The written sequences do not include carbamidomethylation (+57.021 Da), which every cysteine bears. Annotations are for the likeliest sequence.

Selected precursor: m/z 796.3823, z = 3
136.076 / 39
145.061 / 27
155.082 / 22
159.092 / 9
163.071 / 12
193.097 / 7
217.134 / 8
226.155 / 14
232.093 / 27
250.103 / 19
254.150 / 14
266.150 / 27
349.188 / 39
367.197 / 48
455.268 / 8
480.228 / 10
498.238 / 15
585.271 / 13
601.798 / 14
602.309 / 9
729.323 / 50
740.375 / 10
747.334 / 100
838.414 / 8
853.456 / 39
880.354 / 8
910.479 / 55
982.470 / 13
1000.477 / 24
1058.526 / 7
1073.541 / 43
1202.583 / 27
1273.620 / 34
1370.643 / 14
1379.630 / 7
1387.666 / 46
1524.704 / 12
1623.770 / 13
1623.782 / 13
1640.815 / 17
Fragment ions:
imm Y	136.08
y2-H2O	145.06
int. PG	155.08
y2	163.07
a2	217.13
y3-H2O	232.09
y3	250.10
int. PGV	254.15
int. PPA	266.15
int. PPAT	367.20
b4	455.27
int. PPATM	498.24
int. PPATMS	585.27
y8-H2O	729.32
b9	740.38
y8	747.33
b10	853.46
b11	910.48
y11-H2O	982.47
y11	1000.48
b12	1073.54
b13	1202.58
b14	1273.62
b15-NH3	1370.64
b15	1387.67
b17-NH3	1524.70
b18-NH3	1623.78
b18	1640.82
Putative peptide: FPPLGGGGGIGYEANPGVPPATMSGS (90%)
Mods: none
Precursor mass error: -0.5 ppm
Cleavages seen: 11 of 25
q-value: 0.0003
Protein: Splicing factor, proline- and glutamine-rich (SFPQ, P23246)
Residues: 631-656
Protein's organism: Homo sapiens
Precursor neutral mass: 2386.125 Da

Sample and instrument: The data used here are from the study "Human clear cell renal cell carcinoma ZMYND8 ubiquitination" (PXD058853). This one is from Homo sapiens. Conditions of this sample: strain: HEK293T; material: cell lysate immunoprecipitate; genotype: overexpression of tagged ZMYND8, ubiquitin and SPOP. Digestion: trypsin. Instrument for these spectra: LTQ Orbitrap Elite. Multiply charged fragments may be listed at their singly charged m/z, since the data were charge-deconvoluted.